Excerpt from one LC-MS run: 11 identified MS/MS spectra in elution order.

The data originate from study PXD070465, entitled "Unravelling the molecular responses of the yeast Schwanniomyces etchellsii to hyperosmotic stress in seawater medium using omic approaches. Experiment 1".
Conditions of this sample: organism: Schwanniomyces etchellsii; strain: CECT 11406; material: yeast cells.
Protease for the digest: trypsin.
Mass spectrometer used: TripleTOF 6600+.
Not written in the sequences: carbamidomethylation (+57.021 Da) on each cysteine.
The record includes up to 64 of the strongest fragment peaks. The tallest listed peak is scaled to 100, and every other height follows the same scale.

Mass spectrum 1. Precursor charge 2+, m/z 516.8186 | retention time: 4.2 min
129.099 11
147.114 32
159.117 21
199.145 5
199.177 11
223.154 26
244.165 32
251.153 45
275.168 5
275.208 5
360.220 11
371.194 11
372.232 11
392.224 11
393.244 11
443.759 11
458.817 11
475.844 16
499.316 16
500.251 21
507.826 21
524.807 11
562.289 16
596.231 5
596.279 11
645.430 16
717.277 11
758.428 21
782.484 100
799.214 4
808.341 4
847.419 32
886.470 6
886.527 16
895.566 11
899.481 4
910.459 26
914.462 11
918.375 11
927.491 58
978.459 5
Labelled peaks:
147.11,y1 +K
275.21,y2 +K
645.43,y6
782.48,y7 +H
895.57,y8 +L
251.15,b2 +HL
758.43,b7
886.53,b8 +K
443.76,b8²⁺
223.15,a2
360.22,a3
Sequence: HLHASIVKK - 0.98
Intensity explained: 41%
Cleavages seen: 5 of 8
Observed mass: 1031.623 Da

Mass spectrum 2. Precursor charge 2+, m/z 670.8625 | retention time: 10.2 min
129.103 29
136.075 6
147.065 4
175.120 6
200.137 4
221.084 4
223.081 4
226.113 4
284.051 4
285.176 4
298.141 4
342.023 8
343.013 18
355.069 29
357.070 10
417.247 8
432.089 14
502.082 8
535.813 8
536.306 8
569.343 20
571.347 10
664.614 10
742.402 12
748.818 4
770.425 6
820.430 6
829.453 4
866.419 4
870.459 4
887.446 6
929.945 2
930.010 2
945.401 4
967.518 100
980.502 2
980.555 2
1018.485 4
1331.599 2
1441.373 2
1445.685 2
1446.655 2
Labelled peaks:
175.12,y1 +R
417.25,y3 +LE
742.40,y6 +PID
870.46,y7 +Q
967.52,y8 +P
Sequence: SSAKPQPIDLER - 0.90
Intensity explained: 33%
Cleavages seen: 5 of 11
Observed mass: 1339.710 Da

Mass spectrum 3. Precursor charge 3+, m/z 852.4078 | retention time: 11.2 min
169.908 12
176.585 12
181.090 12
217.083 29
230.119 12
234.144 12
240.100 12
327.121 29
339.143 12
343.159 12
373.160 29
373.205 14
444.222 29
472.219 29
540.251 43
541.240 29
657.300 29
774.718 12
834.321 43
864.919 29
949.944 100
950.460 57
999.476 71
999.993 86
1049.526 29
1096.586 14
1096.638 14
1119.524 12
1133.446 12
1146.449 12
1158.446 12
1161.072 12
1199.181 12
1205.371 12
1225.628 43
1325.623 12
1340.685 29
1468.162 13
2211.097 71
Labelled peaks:
1096.59,y10
1225.63,y11 +E
949.94,y18²⁺
999.48,y19²⁺ +V
2211.10,y22 +GGV
217.08,b2 +DT
1161.07,y23-H2O²⁺
540.25,b6-H2O
Sequence: DTQGGVVGNADTTNEATAAHLDKNR - 0.90
Intensity explained: 36%
Cleavages seen: 6 of 24
Observed mass: 2554.202 Da

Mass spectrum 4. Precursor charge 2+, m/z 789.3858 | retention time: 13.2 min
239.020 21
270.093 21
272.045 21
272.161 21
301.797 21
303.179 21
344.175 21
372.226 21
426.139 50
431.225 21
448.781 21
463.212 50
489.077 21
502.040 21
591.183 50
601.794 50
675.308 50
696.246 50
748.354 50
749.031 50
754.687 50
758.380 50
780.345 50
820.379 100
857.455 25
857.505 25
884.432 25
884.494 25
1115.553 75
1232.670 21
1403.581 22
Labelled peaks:
303.18,y2 +QR
758.38,y6
857.46,y7 +V
1115.55,y10 +SGN
463.21,b4
820.38,b8
Sequence: (+42.01)-SVYASGNVAQQQQR - 0.90
Intensity explained: 29%
Cleavages seen: 4 of 13
Observed mass: 1576.757 Da

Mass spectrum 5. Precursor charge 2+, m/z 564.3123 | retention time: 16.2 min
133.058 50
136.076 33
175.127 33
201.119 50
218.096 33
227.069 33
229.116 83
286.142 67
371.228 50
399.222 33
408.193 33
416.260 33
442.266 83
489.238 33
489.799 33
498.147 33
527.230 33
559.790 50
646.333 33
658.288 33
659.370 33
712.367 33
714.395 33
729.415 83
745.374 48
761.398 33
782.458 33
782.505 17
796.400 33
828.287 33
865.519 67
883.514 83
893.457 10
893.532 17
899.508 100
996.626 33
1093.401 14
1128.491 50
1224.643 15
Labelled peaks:
416.26,y3 +QIR
899.51,y8
229.12,b2 +DL
286.14,b3 +G
399.22,b4 +I
712.37,b7 +NQA
371.23,a4
Sequence: DLGINQAQIR - 0.90
Intensity explained: 24%
Cleavages seen: 4 of 9
Observed mass: 1126.610 Da

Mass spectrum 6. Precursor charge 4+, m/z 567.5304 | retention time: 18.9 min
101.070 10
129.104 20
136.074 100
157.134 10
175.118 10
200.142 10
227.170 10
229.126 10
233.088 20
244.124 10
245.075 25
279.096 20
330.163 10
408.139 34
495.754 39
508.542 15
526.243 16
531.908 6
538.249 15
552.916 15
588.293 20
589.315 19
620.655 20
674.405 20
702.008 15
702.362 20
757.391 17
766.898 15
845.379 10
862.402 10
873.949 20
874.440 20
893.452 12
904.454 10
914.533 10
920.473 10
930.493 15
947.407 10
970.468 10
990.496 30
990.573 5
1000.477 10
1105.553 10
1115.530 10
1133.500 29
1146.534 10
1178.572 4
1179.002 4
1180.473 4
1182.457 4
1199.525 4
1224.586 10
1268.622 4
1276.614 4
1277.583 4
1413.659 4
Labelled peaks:
893.45,y7
990.50,y8 +P
495.75,y8²⁺
588.29,y10²⁺ +AN
1276.61,y11 +T
766.90,y13²⁺ +KQ
873.95,y15²⁺ +VD
930.49,y16²⁺ +I
620.66,y16³⁺
702.01,y18³⁺ +DE
279.10,b2 +YD
408.14,b3 +E
1277.58,b11
538.25,b9-NH3²⁺
1146.53,b10-NH3
1413.66,b13-H2O
245.08,internal DE
101.07,Imm-Q
136.07,Imm-Y
Sequence: YDEIVDKQTANPGYHLFEK - 0.99
Intensity explained: 49%
Cleavages seen: 9 of 18
Observed mass: 2266.092 Da

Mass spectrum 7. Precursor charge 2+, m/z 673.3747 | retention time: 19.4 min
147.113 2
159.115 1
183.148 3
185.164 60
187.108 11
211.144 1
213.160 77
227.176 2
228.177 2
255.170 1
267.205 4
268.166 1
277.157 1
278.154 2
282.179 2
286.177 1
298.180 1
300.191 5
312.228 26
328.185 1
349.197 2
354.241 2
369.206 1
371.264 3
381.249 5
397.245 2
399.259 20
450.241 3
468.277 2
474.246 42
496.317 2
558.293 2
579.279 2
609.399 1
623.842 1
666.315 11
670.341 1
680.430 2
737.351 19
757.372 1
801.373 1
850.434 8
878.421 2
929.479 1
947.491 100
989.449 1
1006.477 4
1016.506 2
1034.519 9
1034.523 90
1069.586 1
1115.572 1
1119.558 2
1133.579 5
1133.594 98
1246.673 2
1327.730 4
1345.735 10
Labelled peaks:
147.11,y1 +K
278.15,y2 +M
349.20,y3 +A
450.24,y4 +T
579.28,y5 +E
666.32,y6 +S
737.35,y7 +A
850.43,y8 +I
947.49,y9 +P
474.25,y9²⁺
1034.52,y10 +S
1133.59,y11 +V
1246.67,y12 +I
623.84,y12²⁺
213.16,b2 +VI
312.23,b3 +V
399.26,b4 +S
496.32,b5 +P
609.40,b6 +I
680.43,b7 +A
929.48,y9-H2O
1016.51,y10-H2O
1115.57,y11-H2O
558.29,y11-H2O²⁺
381.25,b4-H2O
185.16,a2
371.26,a4
1345.74,parent
159.12,internal VS-CO
183.15,internal PI-CO
187.11,internal VS
211.14,internal PI
300.19,internal IVS
397.25,internal IVSP
Sequence: VIVSPIASETAMK - 0.99
Intensity explained: 80%
Cleavages seen: 12 of 12
Observed mass: 1344.735 Da

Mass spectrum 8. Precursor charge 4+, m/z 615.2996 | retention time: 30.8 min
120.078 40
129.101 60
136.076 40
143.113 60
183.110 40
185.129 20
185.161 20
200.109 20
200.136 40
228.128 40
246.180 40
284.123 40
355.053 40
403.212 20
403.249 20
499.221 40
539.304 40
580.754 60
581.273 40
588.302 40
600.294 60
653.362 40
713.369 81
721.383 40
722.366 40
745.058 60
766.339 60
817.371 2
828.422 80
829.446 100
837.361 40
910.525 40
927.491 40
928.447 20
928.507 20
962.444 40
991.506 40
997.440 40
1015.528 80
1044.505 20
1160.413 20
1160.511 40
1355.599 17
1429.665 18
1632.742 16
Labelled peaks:
539.30,y4
997.44,y9
499.22,y9²⁺
1160.51,y10 +Y
580.75,y10²⁺
766.34,y13²⁺ +EEI
713.37,b6
927.49,b8 +IT
136.08,Imm-Y
Sequence: LLDELEITEEIYDNDGGHNLR - 0.90
Intensity explained: 24%
Cleavages seen: 5 of 20
Observed mass: 2457.169 Da

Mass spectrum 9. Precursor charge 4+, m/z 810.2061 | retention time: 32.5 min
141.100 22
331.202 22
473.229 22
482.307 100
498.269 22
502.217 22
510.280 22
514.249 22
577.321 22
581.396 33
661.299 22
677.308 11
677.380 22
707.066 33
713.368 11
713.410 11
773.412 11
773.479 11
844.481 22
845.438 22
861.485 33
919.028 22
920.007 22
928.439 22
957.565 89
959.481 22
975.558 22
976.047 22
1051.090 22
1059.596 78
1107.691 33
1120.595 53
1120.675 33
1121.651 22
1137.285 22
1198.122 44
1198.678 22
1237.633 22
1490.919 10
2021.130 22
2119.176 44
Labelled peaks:
482.31,y4
1107.69,y10
861.49,y16²⁺
975.56,y18²⁺ +LD
2021.13,y19 +A
1059.60,y20²⁺ +P
844.48,b8
957.57,b9 +I
1051.09,y20-NH3²⁺
514.25,internal PSTLD
Sequence: LSSIDKSIIYPALDTPSTLDKGDLIVPLPR - 0.90
Intensity explained: 38%
Cleavages seen: 8 of 29
Observed mass: 3236.795 Da

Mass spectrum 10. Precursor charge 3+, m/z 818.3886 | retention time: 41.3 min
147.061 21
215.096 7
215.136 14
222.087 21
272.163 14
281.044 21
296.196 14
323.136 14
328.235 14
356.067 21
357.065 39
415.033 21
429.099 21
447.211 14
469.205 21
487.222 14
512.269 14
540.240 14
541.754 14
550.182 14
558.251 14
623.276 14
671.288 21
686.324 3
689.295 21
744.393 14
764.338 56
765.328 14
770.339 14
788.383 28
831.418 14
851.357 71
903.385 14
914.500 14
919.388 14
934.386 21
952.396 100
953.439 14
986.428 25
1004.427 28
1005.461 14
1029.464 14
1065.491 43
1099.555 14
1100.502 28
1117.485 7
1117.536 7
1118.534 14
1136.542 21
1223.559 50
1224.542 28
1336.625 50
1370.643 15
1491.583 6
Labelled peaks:
764.34,y6
851.36,y7 +S
952.40,y8 +T
1065.49,y9 +L
1136.54,y10 +A
1223.56,y11 +S
1336.63,y12 +L
487.22,b4
558.25,b5 +A
689.30,b6 +M
903.39,b8 +VD
1004.43,b9 +T
1117.54,b10 +I
934.39,y8-H2O
1118.53,y10-H2O
469.21,b4-H2O
540.24,b5-H2O
671.29,b6-H2O
770.34,b7-H2O
986.43,b9-H2O
1100.50,b10-NH3
1370.64,b13-H2O
272.16,internal LSA
Sequence: ETQQAMVDTILSALTSCEEQAK - 0.99
Intensity explained: 58%
Cleavages seen: 12 of 21
Observed mass: 2452.144 Da

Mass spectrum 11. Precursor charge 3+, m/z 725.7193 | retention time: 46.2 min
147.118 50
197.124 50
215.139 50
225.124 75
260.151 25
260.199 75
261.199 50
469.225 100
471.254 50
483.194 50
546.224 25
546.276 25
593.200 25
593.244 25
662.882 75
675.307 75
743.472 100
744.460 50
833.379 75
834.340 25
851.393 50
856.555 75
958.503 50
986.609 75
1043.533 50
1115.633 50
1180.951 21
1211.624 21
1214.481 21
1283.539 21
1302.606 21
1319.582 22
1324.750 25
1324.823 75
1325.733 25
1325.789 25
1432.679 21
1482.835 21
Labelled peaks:
260.20,y2 +IK
743.47,y6
856.56,y7 +I
1324.75,y11
662.88,y11²⁺
1482.84,y13 +GT
851.39,b8
1319.58,b12
1432.68,b13 +I
958.50,y17-NH3²⁺
225.12,b2-H2O
675.31,b6-H2O
833.38,b8-H2O
215.14,a2
469.23,internal PIEE
Sequence: EISDFTGTPIEEIEQLIIK - 0.90
Intensity explained: 51%
Cleavages seen: 5 of 18
Observed mass: 2174.136 Da